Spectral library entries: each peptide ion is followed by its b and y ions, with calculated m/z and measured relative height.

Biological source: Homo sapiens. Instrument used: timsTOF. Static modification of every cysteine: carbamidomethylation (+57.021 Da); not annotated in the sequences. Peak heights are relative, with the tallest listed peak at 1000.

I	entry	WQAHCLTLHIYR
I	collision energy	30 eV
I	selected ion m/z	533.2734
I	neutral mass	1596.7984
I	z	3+
n	m/e	norm. int.	Ion
1	1212.631	632	y9
2	1075.572	624	y8
3	915.541	784	y7
4	802.457	416	y6
5	796.356	312	b6
6	712.351	632	b11^2
7	701.409	464	y5
8	683.272	528	b5
9	642.338	704	y10^2
10	606.819	968	y9^2
11	588.325	776	y4
12	574.277	456	b9^2
13	538.289	600	y8^2
14	451.266	1000	y3
15	386.182	664	b3
16	338.182	720	y2
17	294.666	640	y4^2

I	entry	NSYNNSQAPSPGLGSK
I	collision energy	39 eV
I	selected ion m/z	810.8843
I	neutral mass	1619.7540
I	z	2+
n	m/e	norm. int.	Ion
1	1142.580	375	y12
2	1028.537	236	y11
3	813.446	535	y9
4	742.409	875	y8
5	558.325	1000	y6
6	479.188	514	b4

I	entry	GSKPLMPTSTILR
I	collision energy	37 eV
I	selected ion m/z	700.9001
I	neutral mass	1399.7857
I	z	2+
n	m/e	norm. int.	Ion
1	1128.645	393	y10
2	1031.592	240	y9
3	918.508	240	y8
4	899.466	342	b9
5	787.467	1000	y7
6	690.414	204	y6
7	614.333	495	b6
8	589.367	209	y5
9	370.208	260	b4
10	273.156	495	b3

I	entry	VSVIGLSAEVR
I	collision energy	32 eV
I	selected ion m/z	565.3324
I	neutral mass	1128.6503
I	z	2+
n	m/e	norm. int.	Ion
1	1030.589	81	y10
2	943.557	126	y9
3	844.489	500	y8
4	731.405	1000	y7
5	674.383	241	y6
6	561.299	367	y5
7	474.267	307	y4
8	403.230	326	y3
9	286.176	189	b3
10	274.187	152	y2

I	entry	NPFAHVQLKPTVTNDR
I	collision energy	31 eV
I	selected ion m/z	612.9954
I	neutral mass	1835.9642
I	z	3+
n	m/e	norm. int.	Ion
1	1171.643	38	y10
2	1035.573	145	b9
3	930.500	282	y8
4	907.478	372	b8
5	861.968	295	y15^2
6	831.934	603	b15^2
7	813.442	269	y14^2
8	802.405	1000	y7
9	794.394	329	b7
10	739.907	350	y13^2
11	705.353	346	y6
12	704.389	303	y12^2
13	666.875	487	b12^2
14	666.336	214	b6
15	635.859	470	y11^2
16	617.341	316	b11^2
17	604.305	192	y5
18	567.267	367	b5
19	518.290	295	b9^2
20	505.237	278	y4
21	465.754	38	y8^2
22	404.189	244	y3
23	401.706	432	y7^2
24	359.171	90	b3

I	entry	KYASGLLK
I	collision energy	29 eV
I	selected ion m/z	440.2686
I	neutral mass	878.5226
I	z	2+
n	m/e	norm. int.	Ion
1	751.435	908	y7
2	733.424	353	b7
3	620.340	364	b6
4	588.372	1000	y6
5	517.334	405	y5
6	507.256	139	b5
7	450.235	821	b4
8	430.302	422	y4
9	363.203	503	b3
10	260.197	399	y2

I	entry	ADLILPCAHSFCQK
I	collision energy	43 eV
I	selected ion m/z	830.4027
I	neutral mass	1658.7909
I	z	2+
n	m/e	norm. int.	Ion
1	1513.693	73	b13
2	1247.566	219	y10
3	1134.482	380	y9
4	806.361	358	y6
5	669.302	584	y5
6	526.324	153	b5
7	435.202	883	y3
8	413.239	1000	b4
9	300.155	423	b3